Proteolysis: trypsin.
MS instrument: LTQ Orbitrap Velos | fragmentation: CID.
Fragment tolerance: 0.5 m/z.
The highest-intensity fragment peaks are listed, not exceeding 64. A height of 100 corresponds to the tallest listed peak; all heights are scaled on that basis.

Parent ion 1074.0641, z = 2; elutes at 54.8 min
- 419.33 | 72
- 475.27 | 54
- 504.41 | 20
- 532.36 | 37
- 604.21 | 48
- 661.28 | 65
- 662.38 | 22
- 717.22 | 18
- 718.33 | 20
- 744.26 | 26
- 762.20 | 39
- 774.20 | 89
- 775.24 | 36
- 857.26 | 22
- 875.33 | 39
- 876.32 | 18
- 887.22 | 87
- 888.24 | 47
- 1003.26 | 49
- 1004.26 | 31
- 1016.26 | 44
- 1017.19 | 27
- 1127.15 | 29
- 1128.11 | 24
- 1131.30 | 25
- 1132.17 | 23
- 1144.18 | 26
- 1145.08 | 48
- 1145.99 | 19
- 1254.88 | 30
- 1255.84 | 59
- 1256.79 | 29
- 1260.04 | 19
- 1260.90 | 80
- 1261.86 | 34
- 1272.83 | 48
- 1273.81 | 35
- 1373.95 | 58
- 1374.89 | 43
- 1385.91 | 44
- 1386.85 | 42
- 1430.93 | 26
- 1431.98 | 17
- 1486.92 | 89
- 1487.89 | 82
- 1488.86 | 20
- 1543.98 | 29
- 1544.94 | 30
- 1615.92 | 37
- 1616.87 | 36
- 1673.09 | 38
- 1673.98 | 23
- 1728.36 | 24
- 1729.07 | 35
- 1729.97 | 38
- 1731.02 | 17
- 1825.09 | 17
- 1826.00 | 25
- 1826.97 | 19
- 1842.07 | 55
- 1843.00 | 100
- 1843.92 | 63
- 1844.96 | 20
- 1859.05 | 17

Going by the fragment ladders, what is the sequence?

Charge 2+ and m/z 1074.0641 put the neutral mass of the precursor at 2146.114 Da.

Here is the y series, read from the C-terminus and starting from water plus a proton (19.018):
y? 475.27: +456.25 = a gap, left open
y? 604.21: +128.94 = E
y? 717.22: +113.01 = L/I
y? 774.20: +56.98 = G
y? 887.22: +113.02 = L/I
y? 1016.26: +129.04 = E
y? 1272.83: +256.57 = perhaps Q + Q
y? 1385.91: +113.08 = L/I
y? 1486.92: +101.01 = T
y? 1615.92: +129.00 = E
y? 1729.07: +113.15 = L/I
From the last y ion up to MH+: 418.05 = N with the terminal +304.21

In the b series, reading runs from the N-terminus and begins at a proton (1.007):
b1 419.33: +418.32 = N with the terminal +304.21
b2 532.36: +113.03 = L/I
b3 661.28: +128.92 = E
b4 762.20: +100.92 = T
b5 875.33: +113.13 = L/I
b? 1373.95: +498.62 = a gap, left open
b? 1430.93: +56.98 = G
b? 1543.98: +113.05 = L/I
b? 1673.09: +129.11 = E
b? 1859.05: +185.96 = a gap that fits W, or A + D, or E + G, or S + V (order open)
Last b ion to whole peptide (MH+, less water): 270.06 = a gap that fits N + R (order open)

These singly charged ions give only part of the sequence: (itraq8)-NLETL<256.57>ELGLE<185.96><270.06>. Leu and Ile weigh the same, so both are written L.

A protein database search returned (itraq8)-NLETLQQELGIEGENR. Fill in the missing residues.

QQ accounts for the 256.57 gap (calc. 256.117).
GE accounts for the 185.96 gap (calc. 186.064).
NR accounts for the 270.06 gap (calc. 270.144).
The whole peptide comes to 2146.117 Da, against 2146.114 measured.

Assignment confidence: high, 99%
Peak identities: b1 (419.33); y4 (475.27); a2 (504.41); b2 (532.36); y5 (604.21); b3 (661.28); b3 iso1 (662.38); y6 (717.22); b4-H2O or y13++ (744.26); b4 (762.20); y7 (774.20); y7 iso1 (775.24); b5 (875.33); b5 iso1 (876.32); y8 (887.22); y8 iso1 (888.24); y9 (1016.26); y9 iso1 (1017.19); y11 (1272.83); y11 iso1 (1273.81); b9 (1373.95); b9 iso1 (1374.89); y12 (1385.91); y12 iso1 (1386.85); b10 (1430.93); b10 iso1 (1431.98); y13 (1486.92); y13 iso1 (1487.89); b11 (1543.98); b11 iso1 (1544.94); y14 (1615.92); y14 iso1 (1616.87); b12 (1673.09); b12 iso1 (1673.98); y15 (1729.07); b14 (1859.05)